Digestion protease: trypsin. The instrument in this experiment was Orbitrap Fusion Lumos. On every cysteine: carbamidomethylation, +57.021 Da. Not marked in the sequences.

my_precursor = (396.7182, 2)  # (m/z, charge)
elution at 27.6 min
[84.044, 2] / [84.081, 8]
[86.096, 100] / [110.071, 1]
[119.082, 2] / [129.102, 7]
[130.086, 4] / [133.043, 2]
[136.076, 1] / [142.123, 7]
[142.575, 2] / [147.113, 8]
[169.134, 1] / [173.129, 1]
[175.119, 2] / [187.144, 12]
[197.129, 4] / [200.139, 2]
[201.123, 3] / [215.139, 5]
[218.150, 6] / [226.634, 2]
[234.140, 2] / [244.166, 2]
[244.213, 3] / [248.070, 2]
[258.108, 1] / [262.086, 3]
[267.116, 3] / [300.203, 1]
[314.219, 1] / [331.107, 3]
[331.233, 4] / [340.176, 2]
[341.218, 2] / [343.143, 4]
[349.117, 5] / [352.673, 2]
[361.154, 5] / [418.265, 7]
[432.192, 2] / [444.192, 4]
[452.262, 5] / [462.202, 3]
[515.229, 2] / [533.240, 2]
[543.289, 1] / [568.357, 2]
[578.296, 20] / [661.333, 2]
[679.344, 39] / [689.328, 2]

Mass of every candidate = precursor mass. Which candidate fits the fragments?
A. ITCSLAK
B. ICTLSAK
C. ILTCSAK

A, which is ITCSLAK. b and y ions that find a matching peak: 9 for A, 5 for B and 4 for C.

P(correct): 99%
Interpreted peaks: 84.081 (Imm-K-NH3), 86.096 (Imm-L/I), 129.102 (y1-H2O), 130.086 (y1-NH3), 133.043 (Imm-C(cam)), 147.113 (y1), 187.144 (a2), 197.129 (b2-H2O), 200.139 (y2-H2O), 201.123 (y2-NH3), 215.139 (b2), 218.150 (y2), 248.070 (internal CS), 262.086 (internal TC), 331.107 (internal TCS-H2O), 331.233 (y3), 340.176 (y6++), 343.143 (internal CSL-H2O), 349.117 (internal TCS), 361.154 (internal CSL), 418.265 (y4), 432.192 (internal CSLA), 444.192 (b4-H2O), 462.202 (b4), 578.296 (y5), 661.333 (y6-H2O), 679.344 (y6)